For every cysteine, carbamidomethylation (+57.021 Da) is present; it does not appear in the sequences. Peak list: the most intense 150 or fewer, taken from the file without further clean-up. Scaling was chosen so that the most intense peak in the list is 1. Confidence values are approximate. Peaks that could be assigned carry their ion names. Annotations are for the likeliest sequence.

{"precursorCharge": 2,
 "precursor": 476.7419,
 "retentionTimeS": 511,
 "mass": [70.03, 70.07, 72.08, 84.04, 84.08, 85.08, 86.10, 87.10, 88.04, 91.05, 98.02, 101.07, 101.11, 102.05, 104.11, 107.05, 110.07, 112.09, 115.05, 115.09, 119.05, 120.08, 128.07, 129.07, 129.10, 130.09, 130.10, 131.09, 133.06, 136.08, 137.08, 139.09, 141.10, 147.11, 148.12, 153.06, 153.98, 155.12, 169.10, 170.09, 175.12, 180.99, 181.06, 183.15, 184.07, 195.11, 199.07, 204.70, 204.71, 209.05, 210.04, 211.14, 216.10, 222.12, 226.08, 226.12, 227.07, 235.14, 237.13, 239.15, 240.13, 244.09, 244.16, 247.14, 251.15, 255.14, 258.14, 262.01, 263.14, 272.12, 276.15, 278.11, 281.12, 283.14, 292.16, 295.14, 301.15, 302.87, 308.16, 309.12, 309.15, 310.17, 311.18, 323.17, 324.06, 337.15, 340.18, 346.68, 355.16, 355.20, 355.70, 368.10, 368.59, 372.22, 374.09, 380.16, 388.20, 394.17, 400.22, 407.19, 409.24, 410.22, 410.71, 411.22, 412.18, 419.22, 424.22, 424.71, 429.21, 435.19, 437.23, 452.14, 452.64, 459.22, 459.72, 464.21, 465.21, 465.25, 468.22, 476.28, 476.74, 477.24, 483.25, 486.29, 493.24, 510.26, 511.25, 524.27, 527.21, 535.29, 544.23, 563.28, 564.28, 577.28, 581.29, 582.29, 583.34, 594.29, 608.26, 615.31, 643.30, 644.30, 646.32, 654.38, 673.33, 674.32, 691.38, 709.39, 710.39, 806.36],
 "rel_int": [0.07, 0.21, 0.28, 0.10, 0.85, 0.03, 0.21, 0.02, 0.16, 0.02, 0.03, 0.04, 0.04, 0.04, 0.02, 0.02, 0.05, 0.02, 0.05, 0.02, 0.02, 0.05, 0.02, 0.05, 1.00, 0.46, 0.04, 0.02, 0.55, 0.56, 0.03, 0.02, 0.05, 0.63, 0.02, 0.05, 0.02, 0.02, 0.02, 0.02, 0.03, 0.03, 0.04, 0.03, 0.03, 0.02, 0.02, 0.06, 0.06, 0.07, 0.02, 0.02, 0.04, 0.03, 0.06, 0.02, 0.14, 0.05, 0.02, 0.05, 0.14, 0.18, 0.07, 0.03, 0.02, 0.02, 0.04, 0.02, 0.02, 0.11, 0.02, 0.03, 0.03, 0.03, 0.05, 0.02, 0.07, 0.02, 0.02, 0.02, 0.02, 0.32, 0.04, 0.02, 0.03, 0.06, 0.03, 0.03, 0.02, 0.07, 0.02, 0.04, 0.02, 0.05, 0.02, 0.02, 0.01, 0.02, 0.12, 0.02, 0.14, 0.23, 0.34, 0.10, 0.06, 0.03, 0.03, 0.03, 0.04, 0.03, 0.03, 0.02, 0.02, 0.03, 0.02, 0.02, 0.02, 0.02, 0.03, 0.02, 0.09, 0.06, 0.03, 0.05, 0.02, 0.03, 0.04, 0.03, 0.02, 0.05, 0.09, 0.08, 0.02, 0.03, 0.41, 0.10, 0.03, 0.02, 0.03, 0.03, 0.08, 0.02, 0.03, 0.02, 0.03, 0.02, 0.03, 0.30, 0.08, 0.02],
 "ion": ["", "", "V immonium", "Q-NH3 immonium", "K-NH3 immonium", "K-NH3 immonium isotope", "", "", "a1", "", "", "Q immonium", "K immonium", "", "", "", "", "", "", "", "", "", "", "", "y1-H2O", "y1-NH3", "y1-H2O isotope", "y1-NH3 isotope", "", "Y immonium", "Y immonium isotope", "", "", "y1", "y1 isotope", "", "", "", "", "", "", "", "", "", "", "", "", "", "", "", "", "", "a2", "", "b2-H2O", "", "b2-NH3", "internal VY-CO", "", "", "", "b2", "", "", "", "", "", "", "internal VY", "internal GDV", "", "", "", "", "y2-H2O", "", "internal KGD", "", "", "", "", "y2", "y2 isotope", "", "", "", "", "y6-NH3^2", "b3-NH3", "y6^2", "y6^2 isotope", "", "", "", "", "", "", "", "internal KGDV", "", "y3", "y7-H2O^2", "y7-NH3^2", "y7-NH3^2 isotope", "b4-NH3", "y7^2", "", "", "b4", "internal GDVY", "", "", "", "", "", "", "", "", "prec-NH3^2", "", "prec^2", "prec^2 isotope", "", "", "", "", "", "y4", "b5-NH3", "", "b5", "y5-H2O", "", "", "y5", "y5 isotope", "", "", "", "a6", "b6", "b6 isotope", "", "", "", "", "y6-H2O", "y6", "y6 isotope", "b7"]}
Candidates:
1. DQKGDVYK, 90%
Formula: C41H65N11O15
Precursor error: +3.2 ppm
Backbone bonds with an ion: 7 of 7
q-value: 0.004
Source protein: Lipoamide acyltransferase component of branched-chain alpha-keto acid dehydrogenase complex, mitochondrial (Dbt, P53395)
Position in protein: 433-440
Taxon: Mus musculus
Order not shown by the fragments: none

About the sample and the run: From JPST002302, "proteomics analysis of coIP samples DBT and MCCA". The sample under study is from Mus musculus. Conditions of this sample: genotype: wild type; treatment: anti-DBT antibody pull-down. The proteins had been digested by trypsin. Fragmentation by HCD; spectra measured on Q Exactive.